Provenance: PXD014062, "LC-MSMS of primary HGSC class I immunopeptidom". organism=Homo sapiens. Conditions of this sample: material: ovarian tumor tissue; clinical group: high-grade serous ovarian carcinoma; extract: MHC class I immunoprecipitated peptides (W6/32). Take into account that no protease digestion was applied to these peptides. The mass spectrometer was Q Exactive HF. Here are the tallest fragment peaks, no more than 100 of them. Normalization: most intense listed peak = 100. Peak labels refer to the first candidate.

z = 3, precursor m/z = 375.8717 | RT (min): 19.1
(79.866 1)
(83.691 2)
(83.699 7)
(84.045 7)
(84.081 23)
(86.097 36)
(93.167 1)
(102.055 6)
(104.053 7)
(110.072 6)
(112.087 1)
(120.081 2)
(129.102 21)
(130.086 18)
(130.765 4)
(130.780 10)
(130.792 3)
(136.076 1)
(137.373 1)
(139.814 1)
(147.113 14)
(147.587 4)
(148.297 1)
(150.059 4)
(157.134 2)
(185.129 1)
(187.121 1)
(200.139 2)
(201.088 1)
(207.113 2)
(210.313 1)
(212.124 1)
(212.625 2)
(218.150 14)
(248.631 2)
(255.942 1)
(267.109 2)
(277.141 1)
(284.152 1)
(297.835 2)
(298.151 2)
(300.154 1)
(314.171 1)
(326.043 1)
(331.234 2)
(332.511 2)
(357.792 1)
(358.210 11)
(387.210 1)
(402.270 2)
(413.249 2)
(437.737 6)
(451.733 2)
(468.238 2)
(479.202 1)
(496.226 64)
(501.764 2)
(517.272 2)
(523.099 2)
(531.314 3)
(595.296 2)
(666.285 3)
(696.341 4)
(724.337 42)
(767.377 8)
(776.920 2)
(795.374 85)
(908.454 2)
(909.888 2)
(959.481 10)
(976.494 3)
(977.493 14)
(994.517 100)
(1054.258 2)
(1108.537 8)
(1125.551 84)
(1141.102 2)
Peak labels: imm. E-H2O 84.05 | imm. K-NH3 84.08 | imm. L/I 86.10 | imm. E 102.06 | imm. H 110.07 | imm. R-NH3 112.09 | y1-H2O 129.10 | y1-NH3 130.09 | y1 147.11 | b2++ 147.59 | int(AI-CO) 157.13 | int(AI) 185.13 | y2-H2O 200.14 | int(EA) 201.09 | y2 218.15 | b2-NH3 277.14 | b5++ 298.15 | int(VEA) 300.15 | int(EAI) 314.17 | y3 331.23 | y4 402.27 | b4-NH3 479.20 | b4 496.23 | y5 531.31 | b5 595.30 | a6 696.34 | b6 724.34 | a7 767.38 | b7 795.37 | b8 908.45
What it could be:
1. HRSDVEAIAK (almost certain, 99%)
Modified residues: none
Chemical formula: C47H80N16O16
Calculated mass: 1124.5938 Da
Mass error: -0.5 ppm
Intensity explained: 54%
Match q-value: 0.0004
Species: Homo sapiens
Neutral mass: 1124.593 Da
Residues the ladder does not order: H1-R2, S3-D4